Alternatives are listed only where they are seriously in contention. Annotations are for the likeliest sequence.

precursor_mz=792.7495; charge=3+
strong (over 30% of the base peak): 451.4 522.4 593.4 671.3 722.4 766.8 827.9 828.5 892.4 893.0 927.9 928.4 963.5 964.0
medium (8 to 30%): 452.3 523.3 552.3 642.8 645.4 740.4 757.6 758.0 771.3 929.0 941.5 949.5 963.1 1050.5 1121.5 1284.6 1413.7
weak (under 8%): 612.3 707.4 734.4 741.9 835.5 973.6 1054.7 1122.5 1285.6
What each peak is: 451.4 is y1 +K(+304.21) | 522.4 is y2 +A | 593.4 is y3 +A | 722.4 is y4 +E | 835.5 is y5 +L | 949.5 is b6 | 1050.5 is b7 +T | 1121.5 is b8 +A | 1284.6 is b9 +Y | 642.8 is b9^2 | 1413.7 is b10 +E | 707.4 is b10^2 | 771.3 is b11^2 +Q | 827.9 is b12^2 +L | 892.4 is b13^2 +E | 927.9 is b14^2 +A | 645.4 is b3-17 | 552.3 is b8-18^2 | 963.5 is b15^2 or y6 | 452.3 is y1 iso1 | 523.3 is y2 iso1 | 1122.5 is b8 iso1 | 1285.6 is b9 iso1
Proposed sequence: (+304.21)-WNGESATAYEQLEAAK(+304.21) - high, 99%
Chemical formula: C93[13C]14H164N22[15N]4O34; Calculated monoisotopic mass: 2375.2254 Da; Matched intensity: 65%; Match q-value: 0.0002; Protein's organism: Streptomyces formicae; Order not fixed by the main ion series: W1-A6

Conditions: Source species: Streptomyces formicae. Conditions of this sample: material: whole-cell biomass; medium: SFM agar; time: 5 days growth. The protein sample was treated with trypsin for digestion. Acquisition: CID on Orbitrap Eclipse. Low-resolution MS/MS; allow 0.5 m/z on fragment masses.